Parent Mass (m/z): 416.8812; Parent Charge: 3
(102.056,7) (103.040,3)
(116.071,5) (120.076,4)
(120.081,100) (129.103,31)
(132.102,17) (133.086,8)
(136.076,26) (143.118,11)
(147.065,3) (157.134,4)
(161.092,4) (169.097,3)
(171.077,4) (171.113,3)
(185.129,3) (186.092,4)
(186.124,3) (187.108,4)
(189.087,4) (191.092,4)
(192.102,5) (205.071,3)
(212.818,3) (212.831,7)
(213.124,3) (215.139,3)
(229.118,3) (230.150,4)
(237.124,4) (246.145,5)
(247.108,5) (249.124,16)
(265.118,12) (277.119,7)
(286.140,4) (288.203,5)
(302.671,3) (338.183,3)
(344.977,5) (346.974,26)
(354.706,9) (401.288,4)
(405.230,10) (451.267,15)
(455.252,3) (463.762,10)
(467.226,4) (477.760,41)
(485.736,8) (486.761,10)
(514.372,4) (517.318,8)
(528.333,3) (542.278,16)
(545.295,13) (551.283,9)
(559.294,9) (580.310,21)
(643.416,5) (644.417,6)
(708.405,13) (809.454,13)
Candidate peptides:
- FEYTKEYRL | very high, 99%
Molecular formula: C59H85N13O17
Calculated mass: 1247.6186 Da
Mass error: +2.5 ppm
Explained intensity: 59%
Protein match: MORC family CW-type zinc finger protein 4 (MORC4, Q8TE76)
Taxon: Homo sapiens
Stretches of unproven order: none
What each peak is:
(102.056,7) [Imm-E] (103.040,3) [?]
(116.071,5) [?] (120.076,4) [?]
(120.081,100) [Imm-F] (129.103,31) [?]
(132.102,17) [y1] (133.086,8) [?]
(136.076,26) [Imm-Y] (143.118,11) [?]
(147.065,3) [?] (157.134,4) [?]
(161.092,4) [?] (169.097,3) [?]
(171.077,4) [?] (171.113,3) [?]
(185.129,3) [?] (186.092,4) [?]
(186.124,3) [?] (187.108,4) [?]
(189.087,4) [?] (191.092,4) [?]
(192.102,5) [?] (205.071,3) [?]
(212.818,3) [?] (212.831,7) [?]
(213.124,3) [?] (215.139,3) [?]
(229.118,3) [?] (230.150,4) [int. TK]
(237.124,4) [int. YT-CO] (246.145,5) [?]
(247.108,5) [int. YT-H2O] (249.124,16) [a2]
(265.118,12) [int. YT] (277.119,7) [b2]
(286.140,4) [?] (288.203,5) [y2]
(302.671,3) [?] (338.183,3) [?]
(344.977,5) [?] (346.974,26) [?]
(354.706,9) [y5++] (401.288,4) [?]
(405.230,10) [y6++] (451.267,15) [y3]
(455.252,3) [?] (463.762,10) [?]
(467.226,4) [?] (477.760,41) [y7-H2O++]
(485.736,8) [?] (486.761,10) [y7++]
(514.372,4) [?] (517.318,8) [?]
(528.333,3) [?] (542.278,16) [y8-H2O++]
(545.295,13) [?] (551.283,9) [y8++]
(559.294,9) [?] (580.310,21) [y4]
(643.416,5) [?] (644.417,6) [?]
(708.405,13) [y5] (809.454,13) [y6]

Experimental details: The sample originates from Homo sapiens. The sample: strain: HAP1; material: cultured cells; extract: HLA class I immunopeptides (W6/32 immunoprecipitation). The peptides were not produced by a protease digestion step. Fragmentation by HCD; spectra measured on Q Exactive HF.